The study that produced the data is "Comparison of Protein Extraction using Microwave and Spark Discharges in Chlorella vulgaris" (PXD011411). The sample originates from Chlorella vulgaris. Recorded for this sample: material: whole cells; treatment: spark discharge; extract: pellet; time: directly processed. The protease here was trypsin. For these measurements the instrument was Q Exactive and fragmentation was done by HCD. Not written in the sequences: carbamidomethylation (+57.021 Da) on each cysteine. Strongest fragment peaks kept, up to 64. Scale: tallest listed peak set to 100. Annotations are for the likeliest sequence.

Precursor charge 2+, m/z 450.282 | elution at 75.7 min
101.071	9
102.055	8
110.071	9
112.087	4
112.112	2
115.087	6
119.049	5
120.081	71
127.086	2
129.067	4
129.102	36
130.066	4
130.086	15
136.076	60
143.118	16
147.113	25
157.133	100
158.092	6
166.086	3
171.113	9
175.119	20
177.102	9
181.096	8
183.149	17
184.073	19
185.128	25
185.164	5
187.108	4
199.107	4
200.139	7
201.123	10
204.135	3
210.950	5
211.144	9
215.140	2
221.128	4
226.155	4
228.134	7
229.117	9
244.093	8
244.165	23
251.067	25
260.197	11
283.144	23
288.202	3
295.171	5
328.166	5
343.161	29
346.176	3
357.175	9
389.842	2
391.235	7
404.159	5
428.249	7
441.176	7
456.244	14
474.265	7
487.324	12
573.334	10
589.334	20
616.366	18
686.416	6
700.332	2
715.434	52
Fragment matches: y1 (147.113) | y2 (260.197) | y4 (487.324) | y4 2+ (244.165) | y5 (616.366) | y6 (715.434) | b2 (185.128) | y1-H2O (129.102) | y1-NH3 (130.086) | a2 (157.133) | int VEN (343.161) | int ENL (357.175) | int IVEN (456.244) | Imm-E (102.055)
Best candidate: AIVENLLK
P(correct): 0.95
Modifications: none | Backbone bonds with an ion: 5 of 7 | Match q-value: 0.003 | From protein: RmlD-like substrate binding domain-containing protein (D9Q98_005340, A0A9D4TLT2)